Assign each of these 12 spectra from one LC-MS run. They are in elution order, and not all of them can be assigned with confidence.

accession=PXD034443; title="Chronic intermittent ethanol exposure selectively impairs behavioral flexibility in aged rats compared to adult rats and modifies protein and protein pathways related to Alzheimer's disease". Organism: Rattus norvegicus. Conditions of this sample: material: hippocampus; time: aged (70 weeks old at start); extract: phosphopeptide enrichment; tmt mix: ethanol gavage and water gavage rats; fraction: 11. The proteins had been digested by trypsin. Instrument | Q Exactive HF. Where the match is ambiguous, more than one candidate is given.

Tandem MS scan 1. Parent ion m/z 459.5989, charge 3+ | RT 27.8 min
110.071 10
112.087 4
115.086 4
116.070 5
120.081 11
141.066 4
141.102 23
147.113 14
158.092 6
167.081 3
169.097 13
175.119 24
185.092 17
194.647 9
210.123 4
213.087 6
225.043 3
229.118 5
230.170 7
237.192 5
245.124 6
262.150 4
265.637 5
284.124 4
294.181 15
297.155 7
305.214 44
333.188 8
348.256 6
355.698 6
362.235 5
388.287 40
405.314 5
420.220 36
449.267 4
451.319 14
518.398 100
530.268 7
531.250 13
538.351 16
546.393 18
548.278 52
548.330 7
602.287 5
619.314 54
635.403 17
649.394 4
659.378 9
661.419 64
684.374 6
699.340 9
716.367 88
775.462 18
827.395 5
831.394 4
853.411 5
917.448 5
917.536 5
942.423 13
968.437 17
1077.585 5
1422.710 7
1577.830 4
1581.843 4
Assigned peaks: {"y_1": 175.12, "y_2": 262.15, "y_3": 333.19, "y_4": 420.22, "y_5": 548.28, "y_6": 619.31, "y_7": 716.37, "y_8": 831.39, "b_2": 546.39, "b_3": 661.42, "y_1-NH3": 158.09, "y_2-NH3": 245.12, "y_5-H2O": 530.27, "y_5-NH3": 531.25, "y_5-H2O++": 265.64, "y_6-NH3": 602.29, "y_7-NH3": 699.34, "a_1": 405.31, "a_2": 518.40, "int. PA-CO": 141.10, "int. PA": 169.10, "int. DP-CO": 185.09, "int. DP": 213.09, "int. LD": 229.12, "int. DPA": 284.12, "int. PAQ": 297.16, "imm R-NH3": 112.09, "intact tag": 305.21}
Candidate sequences:
1) K(+304.21)LDPAQSASR 80%
2) (+304.21)-KLDPAQSASR 15%
Localization is not certain.

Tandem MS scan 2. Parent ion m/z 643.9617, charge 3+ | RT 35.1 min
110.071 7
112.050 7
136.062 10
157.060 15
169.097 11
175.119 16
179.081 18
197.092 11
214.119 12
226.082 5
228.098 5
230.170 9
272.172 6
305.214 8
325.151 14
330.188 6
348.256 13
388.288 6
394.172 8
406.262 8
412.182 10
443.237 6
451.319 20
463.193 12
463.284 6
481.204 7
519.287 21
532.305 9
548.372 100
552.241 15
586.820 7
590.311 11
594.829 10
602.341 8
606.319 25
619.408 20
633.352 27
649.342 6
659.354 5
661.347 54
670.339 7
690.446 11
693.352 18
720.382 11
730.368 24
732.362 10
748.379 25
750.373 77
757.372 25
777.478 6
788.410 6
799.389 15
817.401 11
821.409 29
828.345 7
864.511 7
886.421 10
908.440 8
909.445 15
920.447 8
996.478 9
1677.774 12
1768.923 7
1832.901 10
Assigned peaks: {"y_1": 175.12, "y_5": 519.29, "y_6": 606.32, "y_7": 693.35, "y_8": 750.37, "y_9": 821.41, "y_10": 908.44, "b_1": 406.26, "b_2": 463.28, "y_8-H2O": 732.36, "b_3-H3PO4": 532.31, "b_4-H3PO4": 661.35, "b_5-H3PO4": 748.38, "b_5-H2O": 828.35, "intact tag": 305.21, "y_10 iso1": 909.45}
Candidate sequences:
1) (+304.21)-TGS(+79.97)ESSSSAGSSGSLSR at M+2 95%

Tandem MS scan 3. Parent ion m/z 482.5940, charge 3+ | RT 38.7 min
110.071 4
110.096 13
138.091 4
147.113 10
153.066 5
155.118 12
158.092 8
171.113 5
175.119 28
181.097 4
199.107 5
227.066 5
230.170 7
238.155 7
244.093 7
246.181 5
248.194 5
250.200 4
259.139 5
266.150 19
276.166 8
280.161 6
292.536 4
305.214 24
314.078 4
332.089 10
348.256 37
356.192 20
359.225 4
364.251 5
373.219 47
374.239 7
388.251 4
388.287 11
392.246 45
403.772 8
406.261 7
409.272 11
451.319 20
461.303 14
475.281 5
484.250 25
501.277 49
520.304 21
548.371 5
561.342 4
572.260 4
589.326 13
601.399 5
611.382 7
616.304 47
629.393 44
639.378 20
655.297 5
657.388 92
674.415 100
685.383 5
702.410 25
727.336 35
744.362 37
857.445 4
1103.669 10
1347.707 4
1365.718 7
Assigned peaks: {"y_1": 175.12, "y_2": 276.17, "y_3": 373.22, "y_4": 501.28, "y_5": 616.30, "y_6": 744.36, "y_7": 857.45, "b_1": 392.25, "b_2": 520.30, "b_3": 589.33, "b_4": 702.41, "y_1-NH3": 158.09, "y_2-NH3": 259.14, "y_3-NH3": 356.19, "y_4-NH3": 484.25, "y_6-NH3": 727.34, "b_4-NH3": 685.38, "a_1": 364.25, "a_4": 674.42, "int. PT-CO": 171.11, "int. PT-H2O": 181.10, "int. PT": 199.11, "int. QD": 244.09, "intact tag": 305.21}
Candidate sequences:
1) (+304.21)-SQS(-18.01)LQDQPTR 90%
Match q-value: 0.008

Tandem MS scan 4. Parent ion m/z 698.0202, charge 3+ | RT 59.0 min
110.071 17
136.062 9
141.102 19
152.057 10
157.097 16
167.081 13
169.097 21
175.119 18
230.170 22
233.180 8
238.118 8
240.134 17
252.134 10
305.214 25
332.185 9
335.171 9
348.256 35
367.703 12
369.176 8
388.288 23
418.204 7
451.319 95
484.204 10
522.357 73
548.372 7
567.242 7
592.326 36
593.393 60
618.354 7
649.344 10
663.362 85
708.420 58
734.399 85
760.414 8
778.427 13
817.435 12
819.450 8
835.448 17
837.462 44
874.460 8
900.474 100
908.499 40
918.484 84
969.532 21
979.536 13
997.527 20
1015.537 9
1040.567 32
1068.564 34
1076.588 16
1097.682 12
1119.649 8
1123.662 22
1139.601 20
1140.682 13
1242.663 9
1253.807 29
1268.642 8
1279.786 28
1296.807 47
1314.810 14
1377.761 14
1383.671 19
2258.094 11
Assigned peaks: {"y_1": 451.32, "y_2": 522.36, "y_3": 593.39, "y_4": 708.42, "y_5": 837.46, "y_6": 908.50, "y_7": 979.54, "y_8": 1076.59, "b_3": 592.33, "b_4": 663.36, "b_5": 734.40, "b_6": 835.45, "y_5-H2O": 819.45, "b_6-H2O": 817.44, "b_7-H3PO4": 918.48, "b_8-H3PO4": 1015.54, "int. PA-CO": 141.10, "int. PA": 169.10, "int. PAA": 240.13, "int. PAAE": 369.18, "int. PAAED": 484.20, "intact tag": 305.21}
Candidate sequences:
1) (+304.21)-TDAAATT(+79.97)PAAEDAAK(+304.21) 98%
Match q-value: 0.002

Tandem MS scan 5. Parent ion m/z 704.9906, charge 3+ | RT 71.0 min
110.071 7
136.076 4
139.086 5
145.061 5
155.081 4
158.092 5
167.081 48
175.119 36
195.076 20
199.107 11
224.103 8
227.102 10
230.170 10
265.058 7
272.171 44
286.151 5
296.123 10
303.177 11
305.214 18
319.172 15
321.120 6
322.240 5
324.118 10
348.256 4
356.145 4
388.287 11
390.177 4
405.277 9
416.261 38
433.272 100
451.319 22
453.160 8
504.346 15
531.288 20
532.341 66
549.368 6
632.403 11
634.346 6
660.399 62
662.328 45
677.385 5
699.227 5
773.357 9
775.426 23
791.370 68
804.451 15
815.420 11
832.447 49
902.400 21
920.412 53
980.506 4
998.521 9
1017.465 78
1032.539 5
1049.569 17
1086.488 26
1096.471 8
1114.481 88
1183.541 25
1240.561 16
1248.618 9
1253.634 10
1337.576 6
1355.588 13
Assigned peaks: {"y_1": 175.12, "y_2": 303.18, "y_3": 416.26, "y_4": 531.29, "y_5": 662.33, "y_6": 791.37, "y_7": 920.41, "y_8": 1017.47, "b_1": 433.27, "b_2": 532.34, "b_3": 660.40, "b_4": 775.43, "b_5": 832.45, "y_1-NH3": 158.09, "y_2-NH3": 286.15, "y_6-H2O": 773.36, "y_7-H2O": 902.40, "y_9-H3PO4": 1086.49, "y_10-H3PO4": 1183.54, "y_11-H3PO4": 1240.56, "y_12-H3PO4": 1355.59, "b_5-NH3": 815.42, "b_7-H3PO4": 998.52, "a_1": 405.28, "a_2": 504.35, "a_3": 632.40, "a_5": 804.45, "int. GP": 155.08, "int. PE-CO": 199.11, "int. PE": 227.10, "int. PS(+79.97)": 265.06, "int. PEE": 356.15, "intact tag": 305.21}
Candidate sequences:
1) (+304.21)-QVQN(+0.98)GPS(+79.97)PEEMDIQR 90%

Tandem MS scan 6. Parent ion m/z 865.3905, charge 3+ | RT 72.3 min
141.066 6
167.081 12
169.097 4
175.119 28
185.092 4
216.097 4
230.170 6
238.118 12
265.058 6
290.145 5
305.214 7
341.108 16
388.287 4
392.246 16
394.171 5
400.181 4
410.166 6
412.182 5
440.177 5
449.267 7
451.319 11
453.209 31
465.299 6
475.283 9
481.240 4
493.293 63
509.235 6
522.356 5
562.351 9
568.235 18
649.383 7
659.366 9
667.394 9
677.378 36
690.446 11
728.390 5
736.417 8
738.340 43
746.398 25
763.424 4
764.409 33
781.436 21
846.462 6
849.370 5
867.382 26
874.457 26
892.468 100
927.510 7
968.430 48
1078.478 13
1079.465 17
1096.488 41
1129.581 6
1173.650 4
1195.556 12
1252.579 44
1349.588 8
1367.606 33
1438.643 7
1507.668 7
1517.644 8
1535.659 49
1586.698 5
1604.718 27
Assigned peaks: {"y_1": 175.12, "y_2": 290.15, "y_3": 453.21, "y_4": 568.24, "y_6": 738.34, "y_7": 867.38, "y_8": 968.43, "y_9": 1096.49, "y_10": 1195.56, "y_11": 1252.58, "y_12": 1367.61, "y_13": 1438.64, "b_1": 392.25, "b_2": 493.29, "b_4": 677.38, "b_5": 764.41, "b_6": 892.47, "y_7-H2O": 849.37, "y_9-H2O": 1078.48, "y_9-NH3": 1079.47, "y_12-H2O": 1349.59, "y_14-H3PO4": 1507.67, "y_15-H3PO4": 1604.72, "b_2-H2O": 475.28, "b_4-H2O": 659.37, "b_5-H2O": 746.40, "b_6-H2O": 874.46, "b_9-H3PO4": 1129.58, "a_2": 465.30, "a_3": 562.35, "a_4": 649.38, "a_5": 736.42, "int. PS-H2O": 167.08, "int. PS": 185.09, "int. SQ": 216.10, "int. PS(+79.97)": 265.06, "int. PSSQ": 400.18, "intact tag": 305.21}
Candidate sequences:
1) (+304.21)-STPSSQPS(+79.97)AN(+0.98)GVQTEGLDYDR 90%

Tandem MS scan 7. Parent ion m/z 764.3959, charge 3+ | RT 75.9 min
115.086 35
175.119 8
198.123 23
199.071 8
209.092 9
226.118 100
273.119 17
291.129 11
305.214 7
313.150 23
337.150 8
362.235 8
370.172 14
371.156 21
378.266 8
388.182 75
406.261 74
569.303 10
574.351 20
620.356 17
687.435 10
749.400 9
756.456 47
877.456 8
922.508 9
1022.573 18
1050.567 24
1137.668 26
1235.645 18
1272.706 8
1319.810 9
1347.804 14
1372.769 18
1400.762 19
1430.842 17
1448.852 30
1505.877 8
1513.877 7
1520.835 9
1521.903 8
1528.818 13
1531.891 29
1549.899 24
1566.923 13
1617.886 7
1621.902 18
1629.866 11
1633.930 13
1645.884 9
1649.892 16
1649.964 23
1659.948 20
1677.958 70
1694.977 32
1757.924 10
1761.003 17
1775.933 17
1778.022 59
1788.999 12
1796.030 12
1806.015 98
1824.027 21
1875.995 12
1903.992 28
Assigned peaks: {"y_3": 291.13, "y_4": 388.18, "b_1": 406.26, "b_3": 574.35, "b_4": 687.44, "b_8": 1235.65, "b_13": 1775.93, "b_14": 1903.99, "y_3-H2O": 273.12, "y_4-H2O": 370.17, "y_4-NH3": 371.16, "b_5-H3PO4": 756.46, "b_8-H3PO4": 1137.67, "b_10-H3PO4": 1347.80, "b_11-H3PO4": 1448.85, "b_11-H2O": 1528.82, "b_12-H3PO4": 1549.90, "b_12-H2O": 1629.87, "b_13-H3PO4": 1677.96, "b_13-H2O": 1757.92, "b_14-H3PO4": 1806.02, "a_1": 378.27, "a_14": 1876.00, "int. PQ-CO": 198.12, "int. PQ": 226.12, "int. PQS": 313.15, "intact tag": 305.21}
Candidate sequences:
1) (+304.21)-TPALS(+79.97)PQRPLTTQQPQSG 99%
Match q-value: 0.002

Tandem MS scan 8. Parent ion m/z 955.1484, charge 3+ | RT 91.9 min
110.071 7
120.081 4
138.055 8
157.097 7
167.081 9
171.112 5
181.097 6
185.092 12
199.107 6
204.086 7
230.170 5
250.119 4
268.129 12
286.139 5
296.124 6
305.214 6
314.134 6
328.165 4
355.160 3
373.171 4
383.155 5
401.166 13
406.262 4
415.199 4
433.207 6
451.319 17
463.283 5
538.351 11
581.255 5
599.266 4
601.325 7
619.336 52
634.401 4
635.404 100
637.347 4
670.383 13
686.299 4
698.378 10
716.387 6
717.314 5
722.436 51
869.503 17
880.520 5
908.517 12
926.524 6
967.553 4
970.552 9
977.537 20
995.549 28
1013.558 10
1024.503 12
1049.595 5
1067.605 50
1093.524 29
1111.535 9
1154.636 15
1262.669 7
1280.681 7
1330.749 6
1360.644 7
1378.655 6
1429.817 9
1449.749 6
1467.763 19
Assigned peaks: {"y_1": 451.32, "y_2": 538.35, "y_3": 635.40, "y_4": 722.44, "y_5": 869.50, "y_6": 970.55, "y_7": 1067.61, "y_8": 1154.64, "y_11": 1467.76, "b_1": 406.26, "b_2": 463.28, "b_4": 717.31, "b_7": 1024.50, "b_8": 1111.54, "y_7-H2O": 1049.60, "y_11-H2O": 1449.75, "b_4-H3PO4": 619.34, "b_5-H3PO4": 716.39, "b_7-H3PO4": 926.52, "b_8-H3PO4": 1013.56, "b_8-H2O": 1093.52, "b_11-H2O": 1378.66, "int. SP-CO": 157.10, "int. SP-H2O": 167.08, "int. TP-CO": 171.11, "int. TP-H2O": 181.10, "int. SP": 185.09, "int. TP": 199.11, "int. PST-H2O": 268.13, "int. PST": 286.14, "int. PSE-H2O": 296.12, "int. PSE": 314.13, "int. SPST": 373.17, "int. PSES": 401.17, "int. SPTF": 433.21, "int. PSTPSE": 599.27, "imm F": 120.08, "intact tag": 305.21}
Candidate sequences:
1) (+304.21)-TGSS(+79.97)PPLSPSTPSESPTFSPSK(+304.21) 85%
2) (+304.21)-TGS(+79.97)SPPLSPSTPSESPTFSPSK(+304.21) 15%
Localization is not certain.
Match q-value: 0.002

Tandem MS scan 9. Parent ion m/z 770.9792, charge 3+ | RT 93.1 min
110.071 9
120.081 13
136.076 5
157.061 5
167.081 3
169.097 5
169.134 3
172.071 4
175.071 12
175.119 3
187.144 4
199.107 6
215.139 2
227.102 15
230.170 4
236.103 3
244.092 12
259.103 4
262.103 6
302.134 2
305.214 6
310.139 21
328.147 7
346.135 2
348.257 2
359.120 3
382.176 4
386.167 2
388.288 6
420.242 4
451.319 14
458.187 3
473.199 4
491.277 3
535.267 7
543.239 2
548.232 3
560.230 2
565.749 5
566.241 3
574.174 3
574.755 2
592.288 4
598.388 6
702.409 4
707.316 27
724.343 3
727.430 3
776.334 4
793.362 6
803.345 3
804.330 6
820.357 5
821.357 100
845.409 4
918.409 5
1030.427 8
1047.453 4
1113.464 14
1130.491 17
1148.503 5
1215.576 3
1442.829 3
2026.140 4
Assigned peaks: {"y_5": 574.17, "b_1": 420.24, "b_2": 535.27, "b_3": 592.29, "b_4": 707.32, "b_5": 821.36, "b_6": 918.41, "b_7": 1047.45, "b_8": 1148.50, "y_2-H3PO4": 175.07, "y_3-H3PO4": 262.10, "b_5-H2O": 803.35, "b_5-NH3": 804.33, "b_7-NH3": 1030.43, "b_8-H2O": 1130.49, "a_5": 793.36, "int. GN": 172.07, "int. TI-CO": 187.14, "int. PE-CO": 199.11, "int. TI": 215.14, "int. PE": 227.10, "int. SGN": 259.10, "int. VN(+0.98)S": 302.13, "int. PET-H2O": 310.14, "int. PET": 328.15, "int. SSGN": 346.14, "int. GNVN(+0.98)": 386.17, "intact tag": 305.21}
Candidate sequences:
1) (+304.21)-DDGDNPETIMSSGNVN(+0.98)SS(+79.97)S 70%
2) (+304.21)-DDGDNPETIMSSGN(+0.98)VNSS(+79.97)S 15%
3) other 15%

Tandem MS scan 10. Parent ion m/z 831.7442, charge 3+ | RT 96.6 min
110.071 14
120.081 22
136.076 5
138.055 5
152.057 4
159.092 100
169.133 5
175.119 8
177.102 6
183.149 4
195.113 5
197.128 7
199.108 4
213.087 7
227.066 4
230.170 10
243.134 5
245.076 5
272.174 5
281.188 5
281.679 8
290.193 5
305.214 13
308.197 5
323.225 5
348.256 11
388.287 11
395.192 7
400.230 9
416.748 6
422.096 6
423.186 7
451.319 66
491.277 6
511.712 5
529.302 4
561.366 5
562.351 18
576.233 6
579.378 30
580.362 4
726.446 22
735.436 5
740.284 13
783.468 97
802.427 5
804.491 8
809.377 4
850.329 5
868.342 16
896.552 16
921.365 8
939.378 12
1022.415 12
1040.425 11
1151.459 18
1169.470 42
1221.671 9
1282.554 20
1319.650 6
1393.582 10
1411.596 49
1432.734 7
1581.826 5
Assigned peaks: {"y_1": 451.32, "y_2": 579.38, "y_2++": 290.19, "y_3": 726.45, "y_4": 783.47, "y_5": 896.55, "b_2": 245.08, "b_7": 740.28, "b_8": 868.34, "b_9": 939.38, "b_10": 1040.43, "b_11": 1169.47, "b_12": 1282.55, "b_13": 1411.60, "y_2-H2O": 561.37, "y_2-NH3": 562.35, "y_2-NH3++": 281.68, "b_2-H2O": 227.07, "b_8-H2O": 850.33, "b_9-H2O": 921.37, "b_10-H2O": 1022.42, "b_10-H2O++": 511.71, "b_11-H2O": 1151.46, "b_11-H2O++": 576.23, "b_13-H2O": 1393.58, "int. EI": 243.13, "imm H": 110.07, "imm F": 120.08, "imm W": 159.09, "intact tag": 305.21}
Candidate sequences:
1) EDESAAHQATEIEWLGFQK(+304.21) 99%
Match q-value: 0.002

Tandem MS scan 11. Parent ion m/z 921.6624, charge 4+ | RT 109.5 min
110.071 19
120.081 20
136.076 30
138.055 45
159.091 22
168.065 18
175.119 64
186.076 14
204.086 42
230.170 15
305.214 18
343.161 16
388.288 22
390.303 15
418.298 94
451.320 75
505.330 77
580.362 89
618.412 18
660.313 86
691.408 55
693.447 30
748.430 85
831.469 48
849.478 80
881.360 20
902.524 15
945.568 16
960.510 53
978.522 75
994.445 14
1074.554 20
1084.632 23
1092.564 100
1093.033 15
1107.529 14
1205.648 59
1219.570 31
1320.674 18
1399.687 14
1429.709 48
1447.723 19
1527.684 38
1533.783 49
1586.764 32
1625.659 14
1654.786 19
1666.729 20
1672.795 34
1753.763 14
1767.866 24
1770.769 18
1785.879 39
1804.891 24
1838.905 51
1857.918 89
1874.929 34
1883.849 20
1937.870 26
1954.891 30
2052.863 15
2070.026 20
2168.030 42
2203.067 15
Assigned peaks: {"y_1": 175.12, "y_5": 660.31, "y_13": 1625.66, "b_1": 418.30, "b_2": 505.33, "b_3": 691.41, "b_4": 748.43, "b_5": 849.48, "b_6": 978.52, "b_7": 1092.56, "b_8": 1205.65, "b_9": 1320.67, "b_11": 1533.78, "y_13-H3PO4": 1527.68, "y_18-H3PO4": 2052.86, "b_5-H2O": 831.47, "b_6-H2O": 960.51, "b_7-H2O": 1074.55, "b_15-NH3": 1874.93, "a_1": 390.30, "int. NLD": 343.16, "imm H": 110.07, "imm W": 159.09, "intact tag": 305.21}
Candidate sequences:
1) (+304.21)-LSWGTENLDNVALSSS(+79.97)PIHS(+79.97)GRAS(+79.97)PC(+57.02)LDR 45%
2) (+304.21)-LSWGTENLDNVALSS(+79.97)S(+79.97)PIHSGRAS(+79.97)PC(+57.02)LDR 10%
3) (+304.21)-LSWGTENLDNVALS(+79.97)SS(+79.97)PIHSGRAS(+79.97)PC(+57.02)LDR 10%
4) (+304.21)-LSWGTENLDNVALSS(+79.97)SPIHS(+79.97)GRAS(+79.97)PC(+57.02)LDR 5%
5) other 30%
Localization is not certain.

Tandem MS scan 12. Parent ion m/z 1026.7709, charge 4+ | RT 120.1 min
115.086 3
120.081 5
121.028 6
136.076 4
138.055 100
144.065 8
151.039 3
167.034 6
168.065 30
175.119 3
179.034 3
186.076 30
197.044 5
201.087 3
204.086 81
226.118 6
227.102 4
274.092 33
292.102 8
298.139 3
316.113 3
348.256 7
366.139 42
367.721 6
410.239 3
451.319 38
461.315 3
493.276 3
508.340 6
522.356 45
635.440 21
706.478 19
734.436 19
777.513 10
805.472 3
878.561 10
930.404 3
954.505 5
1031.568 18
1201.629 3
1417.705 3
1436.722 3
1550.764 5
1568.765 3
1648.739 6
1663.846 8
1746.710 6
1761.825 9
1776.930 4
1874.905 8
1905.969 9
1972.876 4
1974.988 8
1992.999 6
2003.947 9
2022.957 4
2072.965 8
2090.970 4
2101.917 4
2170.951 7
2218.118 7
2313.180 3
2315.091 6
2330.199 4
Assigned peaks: {"y_1": 451.32, "y_2": 522.36, "y_3": 635.44, "y_4": 706.48, "y_5": 777.51, "y_6": 878.56, "b_1": 461.32, "b_5": 954.51, "b_12": 1746.71, "b_13++": 930.40, "b_14": 1972.88, "b_15": 2101.92, "b_12-H3PO4": 1648.74, "b_13-H3PO4": 1761.83, "b_14-H3PO4": 1874.91, "b_15-H3PO4": 2003.95, "b_16-H3PO4": 2090.97, "b_16-H2O": 2170.95, "int. AED": 316.11, "int. PQLA": 410.24}
Candidate sequences:
1) (+304.21)-RLS(+79.97)NVS(+79.97)SSGS(+79.97)INLLESPQLATLAEDVTAALAK(+304.21) 15%
2) (+304.21)-RLS(+79.97)NVSS(+79.97)SGS(+79.97)INLLESPQLATLAEDVTAALAK(+304.21) 15%
3) (+304.21)-RLS(+79.97)NVS(+79.97)S(+79.97)SGSINLLESPQLATLAEDVTAALAK(+304.21) 10%
4) (+304.21)-RLS(+79.97)NVSSS(+79.97)GS(+79.97)INLLESPQLATLAEDVTAALAK(+304.21) 10%
5) other 50%
Localization is not certain.